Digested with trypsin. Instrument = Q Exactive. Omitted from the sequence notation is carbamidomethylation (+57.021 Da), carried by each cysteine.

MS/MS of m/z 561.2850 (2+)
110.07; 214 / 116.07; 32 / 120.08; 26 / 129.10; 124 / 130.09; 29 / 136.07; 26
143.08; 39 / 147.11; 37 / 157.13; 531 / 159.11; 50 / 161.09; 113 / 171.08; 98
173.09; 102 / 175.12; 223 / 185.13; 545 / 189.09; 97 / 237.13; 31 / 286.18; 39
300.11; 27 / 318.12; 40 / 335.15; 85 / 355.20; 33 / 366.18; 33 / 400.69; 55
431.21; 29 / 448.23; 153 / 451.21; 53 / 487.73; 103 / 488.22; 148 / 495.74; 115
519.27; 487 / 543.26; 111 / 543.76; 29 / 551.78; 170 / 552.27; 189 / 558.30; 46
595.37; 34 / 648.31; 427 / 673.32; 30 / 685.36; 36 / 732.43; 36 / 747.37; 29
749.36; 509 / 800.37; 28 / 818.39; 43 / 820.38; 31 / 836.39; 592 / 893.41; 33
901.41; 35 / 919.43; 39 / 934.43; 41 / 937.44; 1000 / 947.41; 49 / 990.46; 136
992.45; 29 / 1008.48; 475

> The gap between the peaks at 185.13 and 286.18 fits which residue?
That is a gap of 101.05, so it matches threonine (T) (residue mass 101.05).

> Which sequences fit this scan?
IATSTEALCR, near certain, 99%

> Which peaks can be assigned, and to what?
157.13 → a2
161.09 → internal TS-28
171.08 → internal TS-18
173.09 → internal AT
175.12 → y1
185.13 → b2
189.09 → internal TS
286.18 → b3
318.12 → y2-17
335.15 → y2
355.20 → b4-18
366.18 → y6-18(2+)
431.21 → y3-17
448.23 → y3
495.74 → y9-18(2+)
519.27 → y4
648.31 → y5
749.36 → y6
818.39 → y7-18
836.39 → y7
919.43 → y8-18
937.44 → y8
990.46 → y9-18
1008.48 → y9

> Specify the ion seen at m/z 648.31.
The ion observed at m/z 648.31 is y5. It represents the last 5 residues (EALCR), charge 1+.